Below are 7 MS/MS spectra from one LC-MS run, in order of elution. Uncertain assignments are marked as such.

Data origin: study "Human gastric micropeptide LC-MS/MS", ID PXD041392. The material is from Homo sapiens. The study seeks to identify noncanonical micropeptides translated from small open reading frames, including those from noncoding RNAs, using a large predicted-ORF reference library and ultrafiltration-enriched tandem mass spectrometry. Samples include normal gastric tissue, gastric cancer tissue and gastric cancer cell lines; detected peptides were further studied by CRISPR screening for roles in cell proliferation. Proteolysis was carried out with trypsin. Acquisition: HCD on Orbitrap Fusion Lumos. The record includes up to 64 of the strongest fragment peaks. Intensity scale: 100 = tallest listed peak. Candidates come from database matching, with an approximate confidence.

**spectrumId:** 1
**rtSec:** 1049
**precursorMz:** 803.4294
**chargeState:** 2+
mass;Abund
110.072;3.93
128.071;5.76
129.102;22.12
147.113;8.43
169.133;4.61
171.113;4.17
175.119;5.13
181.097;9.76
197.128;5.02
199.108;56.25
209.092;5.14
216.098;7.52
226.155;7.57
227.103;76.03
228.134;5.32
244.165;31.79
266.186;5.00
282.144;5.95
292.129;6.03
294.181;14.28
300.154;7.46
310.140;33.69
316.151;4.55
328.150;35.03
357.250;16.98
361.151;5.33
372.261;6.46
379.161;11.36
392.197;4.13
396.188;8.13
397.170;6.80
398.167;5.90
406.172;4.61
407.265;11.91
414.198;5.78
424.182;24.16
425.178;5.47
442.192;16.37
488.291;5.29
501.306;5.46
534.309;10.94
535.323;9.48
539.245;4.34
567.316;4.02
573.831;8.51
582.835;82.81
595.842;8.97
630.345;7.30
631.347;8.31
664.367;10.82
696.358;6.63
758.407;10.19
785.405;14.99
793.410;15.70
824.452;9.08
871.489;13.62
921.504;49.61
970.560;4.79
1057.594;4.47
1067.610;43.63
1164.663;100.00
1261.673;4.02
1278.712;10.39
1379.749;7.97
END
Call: (+26.02)-EATNPPVIQEEKPK
Assignment confidence: 0.85
Next best: anything else (confidence 0.15)
Theoretical neutral mass: 1604.8410 Da | Precursor error: +2.0 ppm | Cleavages seen: 12 of 13 | Protein match: Protein disulfide-isomerase A3 (PDIA3, P30101) | Protein positions: 483-496
Peak annotations:
- a1, 128.07
- y1-H2O, 129.10
- y1, 147.11
- internal-PV-CO, 169.13
- internal-PV, 197.13
- a2, 199.11
- b2-H2O, 209.09
- internal-TN, 216.10
- y2-H2O, 226.16
- b2, 227.10
- y2, 244.17
- internal-PPV, 294.18
- a3, 300.15
- b3-H2O, 310.14
- b3, 328.15
- y3, 372.26
- internal-PPVI, 407.27
- a4, 414.20
- b4-H2O, 424.18
- b4, 442.19
- y4, 501.31
- y9++, 534.31
- internal-PPVIQ, 535.32
- b5, 539.25
- internal-PVIQE, 567.32
- y10-H2O++, 573.83
- y10++, 582.84
- y5, 630.35
- y11-NH3++, 631.35
- internal-PPVIQE, 664.37
- internal-PVIQEE, 696.36
- y6, 758.41
- y7, 871.49
- y8, 970.56
- y9, 1067.61
- y10, 1164.66
- y11-NH3, 1261.67
- y11, 1278.71
- y12, 1379.75

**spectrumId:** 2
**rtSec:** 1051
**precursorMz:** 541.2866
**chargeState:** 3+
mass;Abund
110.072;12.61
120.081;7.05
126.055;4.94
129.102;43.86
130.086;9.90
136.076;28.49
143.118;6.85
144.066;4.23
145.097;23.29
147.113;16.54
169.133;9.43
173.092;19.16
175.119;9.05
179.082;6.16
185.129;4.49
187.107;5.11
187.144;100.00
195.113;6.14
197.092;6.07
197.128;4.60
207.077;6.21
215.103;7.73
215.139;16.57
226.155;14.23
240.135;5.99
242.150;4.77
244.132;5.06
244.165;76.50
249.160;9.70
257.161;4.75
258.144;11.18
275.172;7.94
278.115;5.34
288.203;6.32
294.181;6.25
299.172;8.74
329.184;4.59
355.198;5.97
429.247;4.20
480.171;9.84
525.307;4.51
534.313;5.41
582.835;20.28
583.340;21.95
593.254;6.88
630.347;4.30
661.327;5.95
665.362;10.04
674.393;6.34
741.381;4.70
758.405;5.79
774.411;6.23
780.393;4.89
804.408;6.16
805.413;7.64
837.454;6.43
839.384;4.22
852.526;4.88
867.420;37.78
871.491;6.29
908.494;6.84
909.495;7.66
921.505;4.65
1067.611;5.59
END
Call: (+42.01)-EATNPPVIQEEKPK
Assignment confidence: 0.80
Next best: anything else (confidence 0.20)
Peak annotations:
- y1-H2O, 129.10
- y1-NH3, 130.09
- a1, 144.07
- y1, 147.11
- a2, 215.10
- y2-H2O, 226.16
- y4-H2O++, 242.15
- y2, 244.17
- internal-PPV, 294.18
- internal-EKP, 355.20
- y9-H2O++, 525.31
- y9++, 534.31
- y10++, 582.84
- y10++ isotope, 583.34
- y5, 630.35
- y6-NH3, 741.38
- y6, 758.41
- y7, 871.49
- y9, 1067.61

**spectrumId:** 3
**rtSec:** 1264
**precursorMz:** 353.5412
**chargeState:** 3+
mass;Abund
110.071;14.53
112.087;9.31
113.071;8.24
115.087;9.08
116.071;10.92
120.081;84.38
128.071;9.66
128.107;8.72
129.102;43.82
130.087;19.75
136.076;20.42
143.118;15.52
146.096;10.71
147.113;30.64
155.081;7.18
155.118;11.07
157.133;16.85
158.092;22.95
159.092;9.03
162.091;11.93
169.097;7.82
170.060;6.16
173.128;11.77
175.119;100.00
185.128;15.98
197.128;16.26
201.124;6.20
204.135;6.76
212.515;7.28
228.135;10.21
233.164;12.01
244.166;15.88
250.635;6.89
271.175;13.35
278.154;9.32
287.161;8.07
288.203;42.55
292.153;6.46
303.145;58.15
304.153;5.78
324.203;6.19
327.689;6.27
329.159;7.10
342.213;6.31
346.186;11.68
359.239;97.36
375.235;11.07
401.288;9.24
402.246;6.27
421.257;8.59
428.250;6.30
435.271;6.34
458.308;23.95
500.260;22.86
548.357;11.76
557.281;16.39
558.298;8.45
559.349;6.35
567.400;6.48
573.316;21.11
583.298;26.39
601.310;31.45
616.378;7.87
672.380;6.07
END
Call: (+26.02)-YRPGTVALR
Assignment confidence: 0.90
Theoretical neutral mass: 1057.6033 Da | Precursor error: -1.4 ppm | Cleavages seen: 8 of 8
Peak annotations:
- Imm-R-NH3, 112.09
- Imm-Y, 136.08
- internal-PG, 155.08
- internal-AL-CO, 157.13
- y1-NH3, 158.09
- a1, 162.09
- internal-TV-CO, 173.13
- y1, 175.12
- internal-AL, 185.13
- internal-TV, 201.12
- b4++, 250.64
- y2-NH3, 271.18
- y2, 288.20
- b5-H2O++, 292.15
- b2-NH3, 329.16
- y3-NH3, 342.21
- b2, 346.19
- y3, 359.24
- y8++, 435.27
- y4, 458.31
- b4, 500.26
- a5, 573.32
- b5-H2O, 583.30
- b5, 601.31
- y6, 616.38

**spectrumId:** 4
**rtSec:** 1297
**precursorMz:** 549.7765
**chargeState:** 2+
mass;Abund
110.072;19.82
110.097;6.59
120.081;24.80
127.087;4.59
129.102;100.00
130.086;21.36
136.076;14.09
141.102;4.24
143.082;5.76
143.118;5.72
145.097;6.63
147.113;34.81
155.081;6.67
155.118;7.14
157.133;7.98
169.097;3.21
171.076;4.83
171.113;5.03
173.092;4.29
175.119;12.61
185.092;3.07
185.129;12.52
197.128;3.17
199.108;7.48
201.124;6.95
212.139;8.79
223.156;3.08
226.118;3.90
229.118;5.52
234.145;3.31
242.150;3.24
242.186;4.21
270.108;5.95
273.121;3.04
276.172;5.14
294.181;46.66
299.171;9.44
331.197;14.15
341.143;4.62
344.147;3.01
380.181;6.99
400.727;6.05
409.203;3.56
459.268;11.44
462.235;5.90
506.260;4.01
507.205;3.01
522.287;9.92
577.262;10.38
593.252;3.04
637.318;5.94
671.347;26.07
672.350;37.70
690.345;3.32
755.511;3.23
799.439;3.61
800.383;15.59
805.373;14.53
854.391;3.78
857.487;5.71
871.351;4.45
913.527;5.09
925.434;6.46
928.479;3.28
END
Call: (+26.02)-SGKYDLDFK
Assignment confidence: 0.65
Next best: anything else (confidence 0.35)
Peak annotations:
- Imm-F, 120.08
- y1-H2O, 129.10
- y1-NH3, 130.09
- Imm-Y, 136.08
- a2, 143.08
- y1, 147.11
- b2, 171.08
- y2-H2O, 276.17
- y2, 294.18
- b3, 299.17
- internal-DLD, 344.15
- b4, 462.24
- internal-YDLD, 507.21
- y4, 522.29
- b5, 577.26
- y5, 637.32
- b6, 690.35
- y6, 800.38
- b7, 805.37
- y7, 928.48

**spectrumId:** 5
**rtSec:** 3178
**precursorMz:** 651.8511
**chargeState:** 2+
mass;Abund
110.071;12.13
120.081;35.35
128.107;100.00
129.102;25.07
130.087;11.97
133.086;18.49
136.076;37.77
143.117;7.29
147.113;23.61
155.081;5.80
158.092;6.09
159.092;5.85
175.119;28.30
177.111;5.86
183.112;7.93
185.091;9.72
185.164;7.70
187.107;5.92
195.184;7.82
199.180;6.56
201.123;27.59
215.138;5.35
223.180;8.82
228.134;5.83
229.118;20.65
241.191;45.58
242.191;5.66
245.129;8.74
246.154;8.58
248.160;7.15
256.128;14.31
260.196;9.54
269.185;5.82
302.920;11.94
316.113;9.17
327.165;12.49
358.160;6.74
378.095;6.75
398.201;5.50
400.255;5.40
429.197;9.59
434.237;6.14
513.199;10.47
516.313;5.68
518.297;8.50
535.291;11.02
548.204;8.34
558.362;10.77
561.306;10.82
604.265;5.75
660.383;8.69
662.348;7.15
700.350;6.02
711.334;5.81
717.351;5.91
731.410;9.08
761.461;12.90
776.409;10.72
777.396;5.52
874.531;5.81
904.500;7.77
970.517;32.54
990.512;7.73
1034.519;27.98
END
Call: (+42.01)-LIDDM(+15.99)VAQVLK
Assignment confidence: 0.35
Next best: anything else (confidence 0.65)
Peak annotations:
- a1, 128.11
- y1-H2O, 129.10
- y1-NH3, 130.09
- y1, 147.11
- a2, 241.19
- y2, 260.20
- b2, 269.19
- internal-DDM(+15.99), 378.10
- y5, 558.36
- y9-CH4SO, 970.52
- y9, 1034.52

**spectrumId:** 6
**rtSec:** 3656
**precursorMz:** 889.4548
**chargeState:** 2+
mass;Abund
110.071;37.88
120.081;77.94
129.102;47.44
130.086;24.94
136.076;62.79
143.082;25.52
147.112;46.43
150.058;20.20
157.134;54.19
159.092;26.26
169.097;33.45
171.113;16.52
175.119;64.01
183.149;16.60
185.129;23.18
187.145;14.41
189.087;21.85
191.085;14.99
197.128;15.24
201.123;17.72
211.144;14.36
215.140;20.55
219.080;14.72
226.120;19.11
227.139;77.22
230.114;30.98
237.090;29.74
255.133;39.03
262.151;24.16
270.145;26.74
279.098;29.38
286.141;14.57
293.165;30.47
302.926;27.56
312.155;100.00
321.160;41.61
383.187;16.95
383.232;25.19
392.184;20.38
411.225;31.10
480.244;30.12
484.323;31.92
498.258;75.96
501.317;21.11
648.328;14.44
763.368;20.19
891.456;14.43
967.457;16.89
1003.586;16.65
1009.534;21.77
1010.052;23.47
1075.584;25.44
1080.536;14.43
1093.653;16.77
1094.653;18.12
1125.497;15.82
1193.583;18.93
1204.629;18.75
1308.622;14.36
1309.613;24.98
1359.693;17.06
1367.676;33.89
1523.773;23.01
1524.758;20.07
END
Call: (+26.02)-EVGVYEALKDDSWLK
Assignment confidence: 0.90
Theoretical neutral mass: 1776.8934 Da | Precursor error: +0.9 ppm | Cleavages seen: 9 of 14 | Protein match: Malate dehydrogenase, cytoplasmic (MDH1, P40925) | Protein positions: 206-220
Peak annotations:
- y1-H2O, 129.10
- y1-NH3, 130.09
- Imm-Y, 136.08
- y1, 147.11
- Imm-W, 159.09
- a2, 227.14
- b2, 255.13
- b3, 312.16
- internal-VYE, 392.18
- b4, 411.23
- y5, 648.33
- y6, 763.37
- y7, 891.46
- y9, 1075.58
- y10, 1204.63
- y11, 1367.68
- y13, 1523.77

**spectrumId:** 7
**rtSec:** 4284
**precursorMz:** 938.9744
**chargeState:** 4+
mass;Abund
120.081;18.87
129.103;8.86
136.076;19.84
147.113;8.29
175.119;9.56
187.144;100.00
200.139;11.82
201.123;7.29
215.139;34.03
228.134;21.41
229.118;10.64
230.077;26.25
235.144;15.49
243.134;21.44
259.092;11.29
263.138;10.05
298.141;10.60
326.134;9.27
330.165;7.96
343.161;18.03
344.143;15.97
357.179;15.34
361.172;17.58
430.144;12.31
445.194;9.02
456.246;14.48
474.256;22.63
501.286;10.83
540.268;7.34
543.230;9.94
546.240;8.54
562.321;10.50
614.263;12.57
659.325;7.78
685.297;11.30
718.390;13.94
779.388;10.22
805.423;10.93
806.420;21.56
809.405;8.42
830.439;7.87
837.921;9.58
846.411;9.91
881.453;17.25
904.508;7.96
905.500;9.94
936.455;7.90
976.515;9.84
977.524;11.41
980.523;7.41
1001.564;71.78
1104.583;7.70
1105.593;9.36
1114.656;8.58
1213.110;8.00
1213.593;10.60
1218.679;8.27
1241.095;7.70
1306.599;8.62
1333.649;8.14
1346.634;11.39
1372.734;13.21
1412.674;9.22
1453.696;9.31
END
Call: TIDDLEETLASAKEENVEIHQTLDQTLLELN(+0.98)NL
Assignment confidence: 0.45
Next best: TIDDLEETLASAKEENVEIHQTLDQTLLELNN(+0.98)L (confidence 0.10); anything else (confidence 0.45)
These differ only in where the modification sits.
Peak annotations for the first candidate:
- a2, 187.14
- b2, 215.14
- y2-H2O, 228.13
- y2-NH3, 229.12
- b3, 330.17
- y3-H2O, 343.16
- y3-NH3, 344.14
- internal-LDQ, 357.18
- y3, 361.17
- b4, 445.19
- y4-H2O, 456.25
- y4, 474.26
- b5-H2O, 540.27
- b26-H2O++, 1453.70